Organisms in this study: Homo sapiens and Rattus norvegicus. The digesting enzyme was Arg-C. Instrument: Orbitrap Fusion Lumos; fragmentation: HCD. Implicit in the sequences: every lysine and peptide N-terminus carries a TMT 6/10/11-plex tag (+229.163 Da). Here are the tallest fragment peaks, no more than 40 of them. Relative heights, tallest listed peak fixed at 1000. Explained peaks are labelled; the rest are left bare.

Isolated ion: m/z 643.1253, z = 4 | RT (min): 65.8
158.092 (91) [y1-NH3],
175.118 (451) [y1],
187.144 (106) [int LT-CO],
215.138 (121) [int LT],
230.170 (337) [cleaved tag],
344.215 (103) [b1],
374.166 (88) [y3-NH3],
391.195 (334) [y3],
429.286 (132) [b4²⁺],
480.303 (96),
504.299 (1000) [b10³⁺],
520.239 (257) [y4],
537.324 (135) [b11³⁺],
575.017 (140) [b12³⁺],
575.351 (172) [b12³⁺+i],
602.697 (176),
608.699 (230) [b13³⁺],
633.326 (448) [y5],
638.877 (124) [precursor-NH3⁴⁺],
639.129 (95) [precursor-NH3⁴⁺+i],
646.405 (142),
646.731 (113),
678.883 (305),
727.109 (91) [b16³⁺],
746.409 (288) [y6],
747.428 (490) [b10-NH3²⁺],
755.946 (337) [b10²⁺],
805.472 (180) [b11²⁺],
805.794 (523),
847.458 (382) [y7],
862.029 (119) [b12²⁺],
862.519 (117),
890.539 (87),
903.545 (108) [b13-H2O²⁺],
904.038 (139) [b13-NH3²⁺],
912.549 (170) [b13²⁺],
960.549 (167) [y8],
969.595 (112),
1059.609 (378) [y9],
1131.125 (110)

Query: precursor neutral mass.
With 1.00728 as the proton mass, (m/z − 1.00728) × 4 = 2568.472 Da.

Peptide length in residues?
Length: 19 residues.

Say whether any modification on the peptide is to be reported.
No, none to report.

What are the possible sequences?
#1 NVKGPVREGDVLTLLESER (99%)

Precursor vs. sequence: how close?
Calc. m/z 643.1233, error +3.1 ppm.

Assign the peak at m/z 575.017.
Assignment for m/z 575.017: b12³⁺, i.e. the first 12 residues (NVKGPVREGDVL), charge 3+.